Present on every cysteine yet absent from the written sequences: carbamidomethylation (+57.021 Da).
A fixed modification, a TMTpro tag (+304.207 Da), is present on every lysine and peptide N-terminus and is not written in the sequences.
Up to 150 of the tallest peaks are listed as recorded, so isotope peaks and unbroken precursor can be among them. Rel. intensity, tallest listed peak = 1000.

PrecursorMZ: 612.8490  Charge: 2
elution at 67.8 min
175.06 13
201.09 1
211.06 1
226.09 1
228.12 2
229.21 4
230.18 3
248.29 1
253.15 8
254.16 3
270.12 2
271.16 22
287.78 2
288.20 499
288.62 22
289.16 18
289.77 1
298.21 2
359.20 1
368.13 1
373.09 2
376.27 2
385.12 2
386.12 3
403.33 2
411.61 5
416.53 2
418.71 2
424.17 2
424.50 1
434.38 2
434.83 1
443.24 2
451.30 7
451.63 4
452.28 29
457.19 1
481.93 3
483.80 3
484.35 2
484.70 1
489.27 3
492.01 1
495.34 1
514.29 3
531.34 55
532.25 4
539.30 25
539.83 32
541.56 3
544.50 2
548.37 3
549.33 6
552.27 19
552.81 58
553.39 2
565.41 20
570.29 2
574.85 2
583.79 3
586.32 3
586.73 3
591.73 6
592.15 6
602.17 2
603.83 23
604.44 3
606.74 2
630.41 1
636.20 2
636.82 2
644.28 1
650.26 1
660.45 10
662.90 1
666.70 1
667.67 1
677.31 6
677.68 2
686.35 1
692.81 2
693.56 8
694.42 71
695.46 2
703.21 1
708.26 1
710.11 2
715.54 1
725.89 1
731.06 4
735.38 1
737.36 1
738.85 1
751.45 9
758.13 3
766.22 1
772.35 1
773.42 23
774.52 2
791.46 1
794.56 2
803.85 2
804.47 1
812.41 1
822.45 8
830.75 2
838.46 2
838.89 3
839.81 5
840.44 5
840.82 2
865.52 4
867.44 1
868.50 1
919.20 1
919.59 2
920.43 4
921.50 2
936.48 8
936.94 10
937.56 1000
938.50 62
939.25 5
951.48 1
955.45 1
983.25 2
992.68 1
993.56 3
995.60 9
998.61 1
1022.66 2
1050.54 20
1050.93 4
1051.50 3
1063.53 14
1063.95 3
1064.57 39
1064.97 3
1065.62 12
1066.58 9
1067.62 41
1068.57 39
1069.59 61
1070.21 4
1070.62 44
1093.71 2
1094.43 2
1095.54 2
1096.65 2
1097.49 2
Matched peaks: y2 +IR 288.20, y5 +GAD 531.34, y7 +IE 773.42, b1 +F 452.28, b2 +I 565.41, b3 +E 694.42, b6 +GAD 937.56, b7 +I 1050.54, y2-NH3 271.16, prec-H2O^2 603.83, y5 M+1 532.25, b3 M+1 695.46, y7 M+1 774.52, b6 M+1 938.50
Putative IDs:
* FIEGADIR: 0.99
Chemical formula: C49[13C]7H90N12[15N]2O16
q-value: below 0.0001
Source protein: Vitamin B12 ABC transporter, B12-binding component BtuF (KY5_3634, A0A291QAK3)
Protein positions: 208-215
Precursor neutral mass: 1223.683 Da

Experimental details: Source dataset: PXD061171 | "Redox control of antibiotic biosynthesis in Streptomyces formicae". The sample under study is from Streptomyces formicae. The enzyme used for digestion was trypsin. MS2 spectra: CID, acquired on Orbitrap Eclipse. MS2 resolution: low (0.5 m/z tolerance).